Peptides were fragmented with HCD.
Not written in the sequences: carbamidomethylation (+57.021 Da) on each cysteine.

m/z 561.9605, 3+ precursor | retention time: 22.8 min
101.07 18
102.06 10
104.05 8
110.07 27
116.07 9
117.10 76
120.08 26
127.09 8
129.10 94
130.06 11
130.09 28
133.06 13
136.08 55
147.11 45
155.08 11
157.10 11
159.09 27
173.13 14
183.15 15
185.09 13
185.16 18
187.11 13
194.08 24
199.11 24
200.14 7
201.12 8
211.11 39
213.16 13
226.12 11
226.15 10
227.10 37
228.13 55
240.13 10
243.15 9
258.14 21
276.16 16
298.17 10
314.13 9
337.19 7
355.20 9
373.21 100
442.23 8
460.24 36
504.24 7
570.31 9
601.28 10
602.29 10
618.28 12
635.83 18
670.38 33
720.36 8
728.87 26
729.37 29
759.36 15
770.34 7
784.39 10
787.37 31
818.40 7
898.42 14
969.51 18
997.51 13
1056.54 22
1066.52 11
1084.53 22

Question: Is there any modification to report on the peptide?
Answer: Nope.

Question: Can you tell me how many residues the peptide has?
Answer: 14 residues long.

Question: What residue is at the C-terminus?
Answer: K, that is, lysine.

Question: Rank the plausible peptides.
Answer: VQWMQRGQPLSPEK (prob. 99%)

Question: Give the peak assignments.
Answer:
101.07: Imm-Q
102.06: Imm-E
104.05: Imm-M
129.10: y1-H2O
130.09: y1-NH3
147.11: y1
159.09: Imm-W
187.11: y3 2+
200.14: a2
211.11: b2-NH3
228.13: b2
258.14: y2-H2O
276.16: y2
298.17: internal PLS
314.13: internal SPE
355.20: y3-H2O
373.21: y3
442.23: y4-H2O
460.24: y4
570.31: y10 2+
602.29: internal WMQR
635.83: y11 2+
670.38: y6
720.36: y12-NH3 2+
728.87: y12 2+
729.37: y12 2+ iso1
784.39: y13-NH3 2+

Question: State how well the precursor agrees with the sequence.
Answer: Against the calculated m/z of 561.9594, the error is +2.0 ppm.

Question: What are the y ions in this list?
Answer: y1, y2, y3, y4, y6, y10, y11 and y12.